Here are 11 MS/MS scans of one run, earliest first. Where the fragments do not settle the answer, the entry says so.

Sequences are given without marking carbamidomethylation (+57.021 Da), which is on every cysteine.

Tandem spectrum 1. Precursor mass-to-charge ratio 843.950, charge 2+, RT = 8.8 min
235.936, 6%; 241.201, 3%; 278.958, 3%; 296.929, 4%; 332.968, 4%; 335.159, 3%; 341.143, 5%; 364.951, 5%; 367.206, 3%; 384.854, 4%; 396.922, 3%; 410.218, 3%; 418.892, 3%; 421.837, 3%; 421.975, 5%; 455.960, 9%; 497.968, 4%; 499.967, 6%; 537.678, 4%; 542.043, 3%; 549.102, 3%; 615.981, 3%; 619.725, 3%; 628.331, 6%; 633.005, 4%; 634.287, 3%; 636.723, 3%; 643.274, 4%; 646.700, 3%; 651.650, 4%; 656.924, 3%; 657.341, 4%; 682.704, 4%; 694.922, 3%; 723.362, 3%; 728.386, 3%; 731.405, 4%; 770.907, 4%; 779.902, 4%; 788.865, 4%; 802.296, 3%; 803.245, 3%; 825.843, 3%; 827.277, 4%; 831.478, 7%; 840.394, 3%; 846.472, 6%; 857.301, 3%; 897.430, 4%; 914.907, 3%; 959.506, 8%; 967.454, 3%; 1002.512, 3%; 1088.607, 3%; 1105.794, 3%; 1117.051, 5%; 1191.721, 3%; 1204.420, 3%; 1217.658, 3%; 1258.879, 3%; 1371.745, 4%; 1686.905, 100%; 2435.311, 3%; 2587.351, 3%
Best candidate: KLDNEKEVSPATLSR (90%)
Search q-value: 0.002
Protein: Cell surface glycoprotein (csg, P0DME1)
Location: 84-98
Residues whose order the peaks leave open: D3-K6, E7-V8, S9-R15
Labelled peaks: {"657.341": "y12-NH3++", "723.362": "y13++", "728.386": "b6", "731.405": "y7", "770.907": "y14-H2O++", "779.902": "y14++", "840.394": "b7-NH3", "959.506": "y9"}

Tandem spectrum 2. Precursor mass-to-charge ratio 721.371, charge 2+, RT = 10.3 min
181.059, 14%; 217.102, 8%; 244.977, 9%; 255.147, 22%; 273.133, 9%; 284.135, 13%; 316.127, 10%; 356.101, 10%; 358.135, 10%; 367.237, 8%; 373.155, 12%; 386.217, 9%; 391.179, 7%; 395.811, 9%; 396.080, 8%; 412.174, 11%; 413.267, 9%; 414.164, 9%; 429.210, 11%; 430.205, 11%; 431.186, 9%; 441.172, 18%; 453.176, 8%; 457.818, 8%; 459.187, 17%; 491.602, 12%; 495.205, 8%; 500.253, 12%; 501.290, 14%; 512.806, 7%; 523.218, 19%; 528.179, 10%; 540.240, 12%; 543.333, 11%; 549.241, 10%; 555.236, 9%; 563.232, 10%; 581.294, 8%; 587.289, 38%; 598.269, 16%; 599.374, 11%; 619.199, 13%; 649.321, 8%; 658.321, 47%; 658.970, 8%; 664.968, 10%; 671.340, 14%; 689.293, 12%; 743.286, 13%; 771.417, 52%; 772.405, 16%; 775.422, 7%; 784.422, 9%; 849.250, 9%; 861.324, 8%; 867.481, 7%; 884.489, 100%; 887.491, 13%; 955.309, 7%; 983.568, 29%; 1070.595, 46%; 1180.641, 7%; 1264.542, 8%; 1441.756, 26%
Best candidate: NEQSVLIASNNPR (99%)
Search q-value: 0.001
Protein: Transducer protein CosT (cosT, Q9HP84)
Location: 91-103
Residues whose order the peaks leave open: N1-Q3, N11-R13
Labelled peaks: {"255.147": "y2-NH3", "316.127": "int SNN", "386.217": "y3", "441.172": "b4-H2O", "459.187": "b4", "500.253": "y4", "540.240": "b5-H2O", "587.289": "y5", "658.321": "y6", "671.340": "b6", "771.417": "y7", "784.422": "b7", "867.481": "y8-NH3", "884.489": "y8", "983.568": "y9", "1070.595": "y10", "1180.641": "y11-H2O"}

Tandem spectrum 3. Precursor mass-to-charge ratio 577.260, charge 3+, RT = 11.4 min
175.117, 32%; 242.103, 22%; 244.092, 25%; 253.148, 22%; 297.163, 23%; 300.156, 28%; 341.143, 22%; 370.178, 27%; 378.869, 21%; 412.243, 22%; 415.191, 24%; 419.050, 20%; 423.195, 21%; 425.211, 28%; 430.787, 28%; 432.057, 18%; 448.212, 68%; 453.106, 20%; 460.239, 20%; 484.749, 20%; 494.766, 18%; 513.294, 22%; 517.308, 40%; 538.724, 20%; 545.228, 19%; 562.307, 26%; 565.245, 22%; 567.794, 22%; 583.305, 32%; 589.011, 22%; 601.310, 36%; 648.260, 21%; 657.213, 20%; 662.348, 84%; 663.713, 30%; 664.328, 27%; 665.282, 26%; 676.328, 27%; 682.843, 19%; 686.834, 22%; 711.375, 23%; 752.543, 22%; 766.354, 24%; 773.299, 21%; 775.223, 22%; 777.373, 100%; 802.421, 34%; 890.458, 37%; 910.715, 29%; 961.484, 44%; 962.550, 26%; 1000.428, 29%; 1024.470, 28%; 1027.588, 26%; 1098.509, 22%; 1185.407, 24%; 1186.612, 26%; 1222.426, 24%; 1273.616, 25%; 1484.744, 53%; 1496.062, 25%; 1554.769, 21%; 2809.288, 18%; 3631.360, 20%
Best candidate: YGETM[Oxidation]EAAATGDLTQR (60%)
Labelled peaks: {"175.117": "y1", "517.308": "y4"}

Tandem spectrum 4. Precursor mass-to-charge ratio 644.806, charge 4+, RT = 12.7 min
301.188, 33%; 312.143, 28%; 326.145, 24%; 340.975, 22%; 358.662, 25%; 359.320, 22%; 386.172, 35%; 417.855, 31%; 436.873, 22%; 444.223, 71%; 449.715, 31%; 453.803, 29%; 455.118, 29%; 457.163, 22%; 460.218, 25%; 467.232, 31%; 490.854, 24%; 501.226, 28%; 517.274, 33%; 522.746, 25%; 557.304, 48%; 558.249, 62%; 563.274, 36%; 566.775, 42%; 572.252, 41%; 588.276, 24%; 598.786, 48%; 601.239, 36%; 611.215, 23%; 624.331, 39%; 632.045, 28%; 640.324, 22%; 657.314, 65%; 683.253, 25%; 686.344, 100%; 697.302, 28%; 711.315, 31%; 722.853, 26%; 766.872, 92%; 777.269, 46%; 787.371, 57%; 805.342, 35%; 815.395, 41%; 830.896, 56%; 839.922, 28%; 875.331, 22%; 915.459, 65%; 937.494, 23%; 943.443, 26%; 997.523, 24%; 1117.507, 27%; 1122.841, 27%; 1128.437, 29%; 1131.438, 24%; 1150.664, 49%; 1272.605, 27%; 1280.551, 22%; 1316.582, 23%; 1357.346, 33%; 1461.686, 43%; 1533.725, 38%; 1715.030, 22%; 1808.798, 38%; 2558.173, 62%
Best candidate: TRADLEETQAEAETAREEAEQAK (90%)
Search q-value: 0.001
Protein: Sensory rhodopsin I transducer (htr1, P0DMI3)
Location: 112-134
Residues whose order the peaks leave open: T1-D4, E11-E13, T14-K23
Labelled peaks: {"444.223": "b4", "449.715": "b8-H2O++", "522.746": "b9++", "557.304": "b5", "566.775": "y10++", "657.314": "y6-H2O", "686.344": "b6", "766.872": "y14++", "815.395": "b7", "830.896": "y15++", "943.443": "y8-NH3", "1461.686": "y13"}

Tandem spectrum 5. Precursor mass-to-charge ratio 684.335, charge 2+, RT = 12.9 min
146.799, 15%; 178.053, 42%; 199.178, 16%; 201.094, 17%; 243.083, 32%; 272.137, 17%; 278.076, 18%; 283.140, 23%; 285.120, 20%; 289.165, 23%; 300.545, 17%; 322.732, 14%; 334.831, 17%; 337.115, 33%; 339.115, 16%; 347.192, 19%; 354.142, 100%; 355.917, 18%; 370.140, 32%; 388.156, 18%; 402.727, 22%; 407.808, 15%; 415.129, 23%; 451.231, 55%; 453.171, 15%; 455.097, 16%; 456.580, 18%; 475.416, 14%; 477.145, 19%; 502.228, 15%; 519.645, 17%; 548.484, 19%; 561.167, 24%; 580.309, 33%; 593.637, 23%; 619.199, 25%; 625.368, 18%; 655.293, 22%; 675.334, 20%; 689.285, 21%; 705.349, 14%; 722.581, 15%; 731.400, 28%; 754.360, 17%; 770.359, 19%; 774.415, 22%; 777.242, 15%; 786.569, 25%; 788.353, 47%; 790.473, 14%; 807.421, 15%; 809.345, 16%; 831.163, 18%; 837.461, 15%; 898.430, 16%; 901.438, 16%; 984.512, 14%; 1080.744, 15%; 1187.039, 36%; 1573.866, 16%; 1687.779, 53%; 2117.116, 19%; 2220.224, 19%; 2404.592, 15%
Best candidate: [Gln->pyro-Glu]-QNQLLVNNDNGR (90%)
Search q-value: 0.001
Protein: ABC-type transport system periplasmic substrate-binding protein (Probable substrateglycerol-3-phosphate) (ugpB, Q9HHQ8)
Location: 226-237
Residues whose order the peaks leave open: Q1-Q3, N7-R12
Labelled peaks: {"337.115": "b3-NH3", "354.142": "b3", "451.231": "y8++", "580.309": "b5", "675.334": "precursor-H2O++", "689.285": "y6", "770.359": "y7-H2O", "788.353": "y7", "901.438": "y8"}

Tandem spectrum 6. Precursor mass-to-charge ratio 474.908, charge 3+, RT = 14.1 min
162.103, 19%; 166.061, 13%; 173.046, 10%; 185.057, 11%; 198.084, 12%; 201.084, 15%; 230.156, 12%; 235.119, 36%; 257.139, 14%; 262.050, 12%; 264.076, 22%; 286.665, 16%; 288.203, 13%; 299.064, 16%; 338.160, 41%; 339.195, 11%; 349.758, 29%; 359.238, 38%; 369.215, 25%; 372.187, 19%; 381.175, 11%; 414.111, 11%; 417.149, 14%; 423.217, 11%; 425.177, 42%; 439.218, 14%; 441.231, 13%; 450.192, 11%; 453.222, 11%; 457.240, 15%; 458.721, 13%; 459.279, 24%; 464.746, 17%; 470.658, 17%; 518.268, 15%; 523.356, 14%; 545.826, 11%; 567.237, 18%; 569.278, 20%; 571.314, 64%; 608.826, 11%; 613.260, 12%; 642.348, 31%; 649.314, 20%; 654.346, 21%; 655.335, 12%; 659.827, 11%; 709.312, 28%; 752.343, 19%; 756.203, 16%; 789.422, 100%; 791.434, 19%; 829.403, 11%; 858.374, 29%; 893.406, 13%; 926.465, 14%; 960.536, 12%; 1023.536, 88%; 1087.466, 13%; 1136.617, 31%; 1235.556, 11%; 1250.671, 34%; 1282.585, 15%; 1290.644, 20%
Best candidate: DGNLPHFAPDAIR (99%)
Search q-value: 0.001
Protein: Archaeal Lon protease (VNG_0303G, Q9HSC3)
Location: 396-408
Residues whose order the peaks leave open: P5-H6, P9-D10, I12-R13
Labelled peaks: {"288.203": "y2", "359.238": "y3", "453.222": "int PHFA", "457.240": "y4-NH3", "571.314": "y5", "642.348": "y6", "654.346": "y12++", "789.422": "y7", "1023.536": "y9", "1136.617": "y10", "1250.671": "y11", "1290.644": "y12-NH3"}

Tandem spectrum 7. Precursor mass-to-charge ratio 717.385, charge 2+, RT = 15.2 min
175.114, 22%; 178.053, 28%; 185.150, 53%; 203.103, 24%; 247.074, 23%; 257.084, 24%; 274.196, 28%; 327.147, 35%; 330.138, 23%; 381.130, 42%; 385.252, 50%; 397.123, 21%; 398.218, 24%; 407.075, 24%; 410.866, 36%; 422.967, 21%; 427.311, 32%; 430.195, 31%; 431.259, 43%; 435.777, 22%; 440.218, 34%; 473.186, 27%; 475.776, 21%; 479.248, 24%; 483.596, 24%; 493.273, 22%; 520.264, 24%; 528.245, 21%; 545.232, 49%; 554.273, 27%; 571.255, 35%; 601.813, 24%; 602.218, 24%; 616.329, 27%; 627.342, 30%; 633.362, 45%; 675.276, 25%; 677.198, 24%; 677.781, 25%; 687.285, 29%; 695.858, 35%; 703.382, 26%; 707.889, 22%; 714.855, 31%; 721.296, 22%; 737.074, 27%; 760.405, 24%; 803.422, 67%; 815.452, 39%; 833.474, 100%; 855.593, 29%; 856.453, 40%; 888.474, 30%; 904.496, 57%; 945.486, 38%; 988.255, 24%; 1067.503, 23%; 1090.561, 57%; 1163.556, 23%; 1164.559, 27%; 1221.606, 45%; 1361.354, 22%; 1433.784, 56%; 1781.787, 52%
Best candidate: IVMDAASITTNGLK (90%)
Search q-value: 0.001
Protein: Flagellin A1 (flaA1a, P61118)
Location: 148-161
Residues whose order the peaks leave open: I1-V2, D4-A5, S7-I8, N11-K14
Labelled peaks: {"431.259": "y4", "616.329": "y6-NH3", "633.362": "y6", "815.452": "y8-H2O", "833.474": "y8", "904.496": "y9", "1090.561": "y11", "1221.606": "y12"}

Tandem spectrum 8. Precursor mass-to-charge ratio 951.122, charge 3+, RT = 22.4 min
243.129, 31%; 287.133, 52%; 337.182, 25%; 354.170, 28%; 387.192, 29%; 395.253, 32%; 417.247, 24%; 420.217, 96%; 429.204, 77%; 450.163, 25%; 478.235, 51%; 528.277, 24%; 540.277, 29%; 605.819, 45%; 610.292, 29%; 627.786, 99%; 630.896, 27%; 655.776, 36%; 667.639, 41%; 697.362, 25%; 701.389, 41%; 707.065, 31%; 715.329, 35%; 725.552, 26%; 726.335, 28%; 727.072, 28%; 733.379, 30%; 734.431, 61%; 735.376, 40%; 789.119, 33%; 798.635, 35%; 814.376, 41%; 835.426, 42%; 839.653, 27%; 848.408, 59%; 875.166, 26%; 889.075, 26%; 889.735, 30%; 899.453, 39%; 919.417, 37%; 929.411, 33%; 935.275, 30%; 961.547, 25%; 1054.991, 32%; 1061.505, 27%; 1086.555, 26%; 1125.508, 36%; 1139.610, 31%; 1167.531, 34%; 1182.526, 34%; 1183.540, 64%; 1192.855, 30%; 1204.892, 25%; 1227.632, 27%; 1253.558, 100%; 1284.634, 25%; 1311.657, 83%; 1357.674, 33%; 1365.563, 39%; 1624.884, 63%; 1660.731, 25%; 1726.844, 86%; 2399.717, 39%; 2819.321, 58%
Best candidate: NTAAAVQSLSAAAAEIEAGNYDVDVASSR (90%)
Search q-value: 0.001
Protein: Transducer protein CosT (cosT, Q9HP84)
Location: 346-374
Residues whose order the peaks leave open: N1-A3, Q7-S8, L9-A11, E15-E17, N20-Y21, V23-V25, A26-R29
Labelled peaks: {"287.133": "b3", "420.217": "y4", "429.204": "b5", "528.277": "b6", "726.335": "b8-NH3", "733.379": "y7", "848.408": "y8", "919.417": "y18++", "1054.991": "y21++", "1125.508": "y10", "1182.526": "y11", "1227.632": "b14", "1253.558": "y12", "1365.563": "y13-NH3", "1726.844": "b19"}

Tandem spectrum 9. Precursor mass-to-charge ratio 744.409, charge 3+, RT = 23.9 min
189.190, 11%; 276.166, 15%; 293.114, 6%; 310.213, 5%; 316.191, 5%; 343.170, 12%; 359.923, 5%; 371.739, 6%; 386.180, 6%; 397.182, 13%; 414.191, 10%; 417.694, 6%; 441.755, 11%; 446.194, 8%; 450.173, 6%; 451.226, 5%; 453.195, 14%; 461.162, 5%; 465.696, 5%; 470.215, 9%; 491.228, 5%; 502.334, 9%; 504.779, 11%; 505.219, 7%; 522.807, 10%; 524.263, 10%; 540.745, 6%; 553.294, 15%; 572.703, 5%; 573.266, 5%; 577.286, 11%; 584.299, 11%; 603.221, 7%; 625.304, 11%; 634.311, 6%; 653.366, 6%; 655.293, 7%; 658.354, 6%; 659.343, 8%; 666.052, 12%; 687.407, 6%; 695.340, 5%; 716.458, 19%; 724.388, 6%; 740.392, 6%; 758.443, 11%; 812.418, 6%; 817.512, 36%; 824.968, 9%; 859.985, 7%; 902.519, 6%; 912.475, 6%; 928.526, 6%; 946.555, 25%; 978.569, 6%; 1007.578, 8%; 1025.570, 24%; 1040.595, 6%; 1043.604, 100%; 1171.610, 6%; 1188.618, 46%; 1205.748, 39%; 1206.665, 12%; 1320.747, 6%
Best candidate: AVDNLAGVATLYPETITLITR (99%)
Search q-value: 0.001
Protein: Immunogenic protein (imp, Q9HRU5)
Location: 114-134
Residues whose order the peaks leave open: A1-L5, G7-V8, A9-T10, I16-T17, T20-R21
Labelled peaks: {"276.166": "y2", "502.334": "y4", "584.299": "b6", "716.458": "y6", "740.392": "b8", "817.512": "y7", "859.985": "y16++", "912.475": "b10", "946.555": "y8", "1025.570": "b11", "1043.604": "y9", "1188.618": "b12", "1206.665": "y10"}

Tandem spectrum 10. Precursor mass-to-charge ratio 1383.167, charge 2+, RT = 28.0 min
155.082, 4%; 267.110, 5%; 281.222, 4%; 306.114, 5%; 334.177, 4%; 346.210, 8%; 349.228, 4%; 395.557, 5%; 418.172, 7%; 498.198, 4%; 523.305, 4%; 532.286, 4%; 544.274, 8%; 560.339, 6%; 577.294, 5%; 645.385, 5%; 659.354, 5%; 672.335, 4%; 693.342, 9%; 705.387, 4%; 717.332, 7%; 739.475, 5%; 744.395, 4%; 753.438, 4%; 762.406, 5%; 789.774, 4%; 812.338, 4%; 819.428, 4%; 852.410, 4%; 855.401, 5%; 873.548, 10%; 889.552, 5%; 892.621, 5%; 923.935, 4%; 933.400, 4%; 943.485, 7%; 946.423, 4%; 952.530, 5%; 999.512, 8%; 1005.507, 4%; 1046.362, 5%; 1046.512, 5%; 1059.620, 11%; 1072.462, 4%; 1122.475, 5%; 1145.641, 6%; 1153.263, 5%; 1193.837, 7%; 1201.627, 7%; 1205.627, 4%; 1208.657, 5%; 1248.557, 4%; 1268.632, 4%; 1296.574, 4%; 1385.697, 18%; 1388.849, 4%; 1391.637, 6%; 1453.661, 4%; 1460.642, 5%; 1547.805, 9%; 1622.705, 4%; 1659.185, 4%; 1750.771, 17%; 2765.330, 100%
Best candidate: YVALIDLINQYYDDFSATQQTQR (90%)
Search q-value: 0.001
Protein: ABC-type transport system periplasmicsubstrate-binding protein (ibp, Q9HR04)
Location: 86-108
Residues whose order the peaks leave open: Y1-A3, D6-N9, D13-Q19, Q20-R23
Labelled peaks: {"334.177": "b3", "532.286": "y4", "560.339": "b5", "1296.574": "y11", "1622.705": "y13", "1750.771": "y14", "2765.330": "precursor"}

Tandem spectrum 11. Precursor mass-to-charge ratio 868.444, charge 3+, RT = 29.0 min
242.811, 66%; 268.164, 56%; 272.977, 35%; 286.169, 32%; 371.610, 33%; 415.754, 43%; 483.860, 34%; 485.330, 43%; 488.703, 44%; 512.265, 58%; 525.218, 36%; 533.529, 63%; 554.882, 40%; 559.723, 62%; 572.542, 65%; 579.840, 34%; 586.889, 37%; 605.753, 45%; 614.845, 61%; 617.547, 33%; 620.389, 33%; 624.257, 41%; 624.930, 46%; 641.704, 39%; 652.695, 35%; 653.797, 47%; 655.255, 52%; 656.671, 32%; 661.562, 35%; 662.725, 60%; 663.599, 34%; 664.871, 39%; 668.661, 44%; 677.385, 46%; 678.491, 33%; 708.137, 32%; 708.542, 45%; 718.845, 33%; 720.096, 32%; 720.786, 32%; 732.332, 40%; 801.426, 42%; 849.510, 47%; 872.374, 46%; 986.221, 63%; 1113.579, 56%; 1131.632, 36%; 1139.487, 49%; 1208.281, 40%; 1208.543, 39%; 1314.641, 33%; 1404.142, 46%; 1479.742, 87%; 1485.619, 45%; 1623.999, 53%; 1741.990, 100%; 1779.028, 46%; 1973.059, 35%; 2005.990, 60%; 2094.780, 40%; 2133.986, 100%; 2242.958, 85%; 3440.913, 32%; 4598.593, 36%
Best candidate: TLAAIQPFVWVIGMTLM[Oxidation]SNAMHR (30%); TLAAIQPFVWVIGM[Oxidation]TLMSNAMHR (20%); TLAAIQPFVWVIGMTLMSNAM[Oxidation]HR (5%)
Positional isomers that this scan does not fully resolve.
Labelled peaks, assuming the first: {"268.164": "b3-H2O", "677.385": "b7-H2O", "1741.990": "b16", "2005.990": "y17"}

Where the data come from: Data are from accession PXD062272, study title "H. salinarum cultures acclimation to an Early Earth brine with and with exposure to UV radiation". Sample species: Halobacterium salinarum NRC-1. The study tests whether acclimation of Halobacterium salinarum to Early Earth and Mars analogue brines changes cell envelope composition and affects how well envelope proteins survive UV irradiation in brine. Cell envelope extracts from control and brine-acclimated cultures were incubated in a chaotropic brine (E2), with or without UV exposure, and their proteins were profiled by LC-MS/MS. Sample details: strain: NRC-1; material: cell envelope extract; extract: cell envelope proteins, tryptic digest. Proteolysis: trypsin. The measurements were made on maXis.